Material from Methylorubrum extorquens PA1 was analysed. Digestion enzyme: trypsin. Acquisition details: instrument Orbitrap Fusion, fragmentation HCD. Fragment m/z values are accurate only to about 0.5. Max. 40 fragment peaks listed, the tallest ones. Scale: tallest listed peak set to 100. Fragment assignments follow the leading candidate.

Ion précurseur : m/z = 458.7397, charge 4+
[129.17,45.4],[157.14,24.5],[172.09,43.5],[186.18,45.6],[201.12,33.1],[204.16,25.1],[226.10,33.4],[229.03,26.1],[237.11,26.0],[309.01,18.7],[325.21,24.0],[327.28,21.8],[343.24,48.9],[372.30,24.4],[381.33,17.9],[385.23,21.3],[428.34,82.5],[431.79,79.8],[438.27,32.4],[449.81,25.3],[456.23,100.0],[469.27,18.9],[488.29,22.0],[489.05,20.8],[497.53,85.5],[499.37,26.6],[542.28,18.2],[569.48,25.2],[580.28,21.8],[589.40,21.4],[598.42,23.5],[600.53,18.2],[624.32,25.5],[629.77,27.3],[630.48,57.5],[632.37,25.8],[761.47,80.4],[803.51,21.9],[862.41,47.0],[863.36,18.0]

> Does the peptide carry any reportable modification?
No, none.

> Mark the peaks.
y2 +GK 204.16, y4 +HK 469.27, y5 +E 598.42, y6 +Y 761.47, y6^2+ 381.33, y7 +T 862.41, y7^2+ 431.79, y11^2+ 632.37, b4 343.24, b5 +I 456.23, b6 +I 569.48, y1-H2O 129.17, y2-H2O 186.18, y5-H2O 580.28, y8-H2O^2+ 488.29, b4-H2O 325.21, b5-H2O 438.27, y8^2+ or y13^3+ 497.53, y7 isotope 863.36

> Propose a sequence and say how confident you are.
TPSGIIGNVMTYEHKGK
Confidence: 99%

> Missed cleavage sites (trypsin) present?
1: after K15.

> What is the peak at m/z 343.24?
The signal at m/z 343.24 is annotated b4: the first 4 residues (TPSG), charge 1+.

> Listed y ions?
y2, y4, y5, y6, y7 and y11.